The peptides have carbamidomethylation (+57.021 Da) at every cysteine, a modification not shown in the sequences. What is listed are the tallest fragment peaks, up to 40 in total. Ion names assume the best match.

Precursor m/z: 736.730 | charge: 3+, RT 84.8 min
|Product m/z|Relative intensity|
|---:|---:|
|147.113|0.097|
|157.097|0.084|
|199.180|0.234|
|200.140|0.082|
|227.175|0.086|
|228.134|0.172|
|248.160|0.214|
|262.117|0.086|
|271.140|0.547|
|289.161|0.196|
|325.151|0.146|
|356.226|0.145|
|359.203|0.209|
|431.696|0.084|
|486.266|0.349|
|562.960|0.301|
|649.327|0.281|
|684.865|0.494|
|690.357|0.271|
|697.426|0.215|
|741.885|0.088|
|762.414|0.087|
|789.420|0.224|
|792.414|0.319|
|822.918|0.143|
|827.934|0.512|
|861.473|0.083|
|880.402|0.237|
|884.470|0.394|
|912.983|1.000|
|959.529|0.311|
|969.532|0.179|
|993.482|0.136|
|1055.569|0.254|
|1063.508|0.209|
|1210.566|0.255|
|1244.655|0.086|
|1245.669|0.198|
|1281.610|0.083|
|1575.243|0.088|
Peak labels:
| m/z | ion |
|---|---|
| 147.11 | y(1) |
| 157.10 | b(2) |
| 248.16 | y(2) |
| 271.14 | b(3) |
| 741.89 | y(12)++ |
| 792.41 | y(13)++ |
| 827.93 | y(14)++ |
| 884.47 | y(15)++ |
| 912.98 | y(16)++ |
| 969.53 | y(17)++ |
Peptide call: VGNLGLATSFFNERNINITK
Reliability: 90%
Competing matches: nothing close
Explained intensity: 37%; Bond coverage: 9 of 19; Protein's organism: Homo sapiens

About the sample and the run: Sample from Homo sapiens. Peptides were generated by digestion with trypsin. The fragments were produced by HCD.